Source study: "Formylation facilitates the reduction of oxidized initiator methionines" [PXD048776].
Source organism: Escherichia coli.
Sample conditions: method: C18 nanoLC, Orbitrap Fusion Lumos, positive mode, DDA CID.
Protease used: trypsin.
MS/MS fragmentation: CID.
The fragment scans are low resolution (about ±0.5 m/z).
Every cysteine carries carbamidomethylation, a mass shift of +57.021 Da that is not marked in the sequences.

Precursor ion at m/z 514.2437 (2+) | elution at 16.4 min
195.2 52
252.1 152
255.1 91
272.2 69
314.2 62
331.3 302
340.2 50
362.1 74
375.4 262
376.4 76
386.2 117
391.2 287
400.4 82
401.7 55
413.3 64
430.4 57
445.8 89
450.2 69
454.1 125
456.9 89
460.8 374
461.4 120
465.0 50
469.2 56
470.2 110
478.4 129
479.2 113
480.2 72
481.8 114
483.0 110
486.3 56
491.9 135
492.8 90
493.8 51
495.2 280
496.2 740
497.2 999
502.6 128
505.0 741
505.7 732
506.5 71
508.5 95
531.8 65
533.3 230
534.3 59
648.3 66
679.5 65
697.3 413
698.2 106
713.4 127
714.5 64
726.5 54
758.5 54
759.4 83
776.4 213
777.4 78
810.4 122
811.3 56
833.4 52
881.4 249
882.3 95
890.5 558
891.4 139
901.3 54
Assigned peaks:
precursor-H2O^2	505.0
y8	890.5
b6	697.3
y3	331.3
b4	495.2
b8	881.4
y5	533.3
y7	776.4
b2	252.1
y8 iso1	891.4
b7	810.4
b6 iso1	698.2
b8 iso1	882.3
y8^2	445.8
y7-NH3	759.4
y7 iso1	777.4
b3-H2O	362.1
y6	648.3
y3-NH3	314.2
y5 iso1	534.3
b7 iso1	811.3
y7-H2O	758.5
Best candidate: HNQDSDLAK
Estimated probability: 0.99
Other possibilities: none close
Mods: none; Calculated mass: 1026.4730 Da; Mass error: -0.2 ppm; Matched intensity: 40%; Bonds covered: 7 of 8; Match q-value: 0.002; Source protein: Phosphate-specific transport system accessory protein PhoU (phoU, P0A9K7); Location: 44-52; Protein's organism: Escherichia coli; Specificity: one end was not made by the enzyme; Order not shown by the fragments: S5-D6